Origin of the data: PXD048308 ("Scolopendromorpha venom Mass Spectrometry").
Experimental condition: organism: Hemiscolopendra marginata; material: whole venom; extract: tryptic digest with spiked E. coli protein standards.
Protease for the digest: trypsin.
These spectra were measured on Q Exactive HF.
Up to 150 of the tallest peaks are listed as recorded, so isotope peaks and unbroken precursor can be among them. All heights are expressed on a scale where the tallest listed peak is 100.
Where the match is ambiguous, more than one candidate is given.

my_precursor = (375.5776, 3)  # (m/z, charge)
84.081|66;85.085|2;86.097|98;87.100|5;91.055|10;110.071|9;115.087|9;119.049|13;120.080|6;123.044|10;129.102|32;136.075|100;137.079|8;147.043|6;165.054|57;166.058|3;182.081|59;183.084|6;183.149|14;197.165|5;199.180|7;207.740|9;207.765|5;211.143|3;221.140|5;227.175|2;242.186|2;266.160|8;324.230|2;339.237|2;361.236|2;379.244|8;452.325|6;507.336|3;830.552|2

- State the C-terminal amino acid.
  Y, tyrosine.

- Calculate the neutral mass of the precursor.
  With 1.00728 as the proton mass, (m/z − 1.00728) × 3 = 1123.711 Da.

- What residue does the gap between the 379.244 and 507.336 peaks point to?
  The distance between the peaks is 128.092, which fits the residue mass of lysine (K), 128.095.

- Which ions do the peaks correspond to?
  y1 182.08, b2 242.19, b3 379.24, b4 507.34, b7 830.55, b3-H2O 361.24, PI-CO internal 183.15, IL-CO internal 199.18, PI internal 211.14, IL internal 227.18, HK internal 266.16, PIL internal 324.23, KPI internal 339.24, KPIL internal 452.33, K-NH3 immonium 84.08, L/I immonium 86.10, H immonium 110.07, Y immonium 136.08, K-NH3 immonium isotope 85.09, L/I immonium isotope 87.10, Y immonium isotope 137.08, y1 isotope 183.08

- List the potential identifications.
  KIHKPILLY [confident]

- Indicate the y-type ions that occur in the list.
  y1.

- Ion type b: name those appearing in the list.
  b2, b3, b4 and b7.

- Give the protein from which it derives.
  Venom protein (A0A646QCB0, Hemiscolopendra marginata), residues 63 to 71.